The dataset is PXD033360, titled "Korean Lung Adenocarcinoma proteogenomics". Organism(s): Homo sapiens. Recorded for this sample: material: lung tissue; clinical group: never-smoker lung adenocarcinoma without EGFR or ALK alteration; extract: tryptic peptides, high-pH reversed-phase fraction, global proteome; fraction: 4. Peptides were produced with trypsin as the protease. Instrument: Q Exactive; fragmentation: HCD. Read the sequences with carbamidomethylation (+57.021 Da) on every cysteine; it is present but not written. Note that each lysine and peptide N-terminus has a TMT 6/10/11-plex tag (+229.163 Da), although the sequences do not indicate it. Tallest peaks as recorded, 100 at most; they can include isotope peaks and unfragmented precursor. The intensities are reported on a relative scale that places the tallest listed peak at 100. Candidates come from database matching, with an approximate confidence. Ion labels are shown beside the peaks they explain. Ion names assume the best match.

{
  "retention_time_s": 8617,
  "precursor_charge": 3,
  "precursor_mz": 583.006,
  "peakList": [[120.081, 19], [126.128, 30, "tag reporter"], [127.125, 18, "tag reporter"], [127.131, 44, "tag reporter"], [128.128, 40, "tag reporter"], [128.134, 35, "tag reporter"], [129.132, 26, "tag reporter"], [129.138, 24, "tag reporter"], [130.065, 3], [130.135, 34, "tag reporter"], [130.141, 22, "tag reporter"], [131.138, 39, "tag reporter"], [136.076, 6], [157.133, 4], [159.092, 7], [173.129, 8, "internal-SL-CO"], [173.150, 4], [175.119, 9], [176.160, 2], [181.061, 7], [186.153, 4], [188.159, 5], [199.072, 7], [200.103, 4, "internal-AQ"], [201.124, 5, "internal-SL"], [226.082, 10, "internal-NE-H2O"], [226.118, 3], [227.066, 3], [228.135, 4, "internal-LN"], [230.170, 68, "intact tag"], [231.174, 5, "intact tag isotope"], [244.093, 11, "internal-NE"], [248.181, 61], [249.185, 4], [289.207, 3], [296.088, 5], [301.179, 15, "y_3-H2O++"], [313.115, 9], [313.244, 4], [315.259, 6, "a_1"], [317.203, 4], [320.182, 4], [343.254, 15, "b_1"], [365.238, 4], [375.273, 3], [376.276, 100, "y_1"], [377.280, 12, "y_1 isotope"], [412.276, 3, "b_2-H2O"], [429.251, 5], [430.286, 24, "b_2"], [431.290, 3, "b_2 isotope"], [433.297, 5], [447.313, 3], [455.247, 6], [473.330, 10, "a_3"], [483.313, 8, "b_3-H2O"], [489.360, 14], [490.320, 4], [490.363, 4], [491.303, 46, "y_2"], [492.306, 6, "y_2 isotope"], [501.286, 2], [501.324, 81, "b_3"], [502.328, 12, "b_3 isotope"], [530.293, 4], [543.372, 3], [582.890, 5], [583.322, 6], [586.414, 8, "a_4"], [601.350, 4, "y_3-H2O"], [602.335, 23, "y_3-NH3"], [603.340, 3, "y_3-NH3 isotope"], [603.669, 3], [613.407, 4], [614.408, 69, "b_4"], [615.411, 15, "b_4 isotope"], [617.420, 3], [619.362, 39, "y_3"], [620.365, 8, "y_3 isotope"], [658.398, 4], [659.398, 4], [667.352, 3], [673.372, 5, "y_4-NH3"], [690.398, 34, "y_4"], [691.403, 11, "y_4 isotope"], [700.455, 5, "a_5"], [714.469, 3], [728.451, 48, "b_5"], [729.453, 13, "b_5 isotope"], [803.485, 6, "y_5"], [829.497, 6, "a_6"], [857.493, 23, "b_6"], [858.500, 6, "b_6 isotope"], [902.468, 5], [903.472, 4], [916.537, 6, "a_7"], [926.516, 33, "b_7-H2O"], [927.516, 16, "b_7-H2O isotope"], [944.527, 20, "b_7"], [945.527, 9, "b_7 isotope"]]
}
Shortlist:
* LSALNESLAQDK - 0.99
Mods: only the fixed ones | Intensity explained: 81% | Bonds covered: 11 of 11 | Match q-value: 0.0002 | Observed mass: 1745.996 Da | Order not shown by the fragments: none